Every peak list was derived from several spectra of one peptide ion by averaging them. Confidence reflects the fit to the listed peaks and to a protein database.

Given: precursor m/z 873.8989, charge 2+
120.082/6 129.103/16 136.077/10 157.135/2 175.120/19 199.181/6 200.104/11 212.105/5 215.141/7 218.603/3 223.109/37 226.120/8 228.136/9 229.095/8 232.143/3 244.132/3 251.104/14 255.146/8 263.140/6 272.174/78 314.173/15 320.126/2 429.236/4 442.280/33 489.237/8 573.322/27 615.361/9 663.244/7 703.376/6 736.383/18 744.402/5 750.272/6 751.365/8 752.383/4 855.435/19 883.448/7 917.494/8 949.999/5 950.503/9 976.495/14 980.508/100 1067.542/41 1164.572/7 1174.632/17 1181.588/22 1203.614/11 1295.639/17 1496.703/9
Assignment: SYSNNNSPFYMGIPR - almost certain
Modifications: none | Share of listed intensity explained: 67% | Backbone bonds with an ion: 11 of 14 | From protein: Ribosomal RNA large subunit methyltransferase M (rlmM, P0ADR6) | Protein positions: 163-177
Fragment assignments:
120.082/6(immonium F) 129.103/16(unassigned) 136.077/10(immonium Y) 157.135/2(unassigned) 175.120/19(y1) 199.181/6(unassigned) 200.104/11(unassigned) 212.105/5(unassigned) 215.141/7(unassigned) 218.603/3(unassigned) 223.109/37(a2) 226.120/8(unassigned) 228.136/9(unassigned) 229.095/8(int(NN)) 232.143/3(unassigned) 244.132/3(unassigned) 251.104/14(b2) 255.146/8(y2-NH3) 263.140/6(unassigned) 272.174/78(y2) 314.173/15(unassigned) 320.126/2(b3-H2O) 429.236/4(unassigned) 442.280/33(y4) 489.237/8(unassigned) 573.322/27(y5) 615.361/9(unassigned) 663.244/7(b6-NH3) 703.376/6(unassigned) 736.383/18(y6) 744.402/5(unassigned) 750.272/6(b7-NH3) 751.365/8(unassigned) 752.383/4(unassigned) 855.435/19(unassigned) 883.448/7(y7) 917.494/8(unassigned) 949.999/5(unassigned) 950.503/9(unassigned) 976.495/14(unassigned) 980.508/100(y8) 1067.542/41(y9) 1164.572/7(unassigned) 1174.632/17(unassigned) 1181.588/22(y10) 1203.614/11(unassigned) 1295.639/17(y11) 1496.703/9(y13)

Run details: Organism(s): Escherichia coli. The technique used to fragment the peptides was HCD.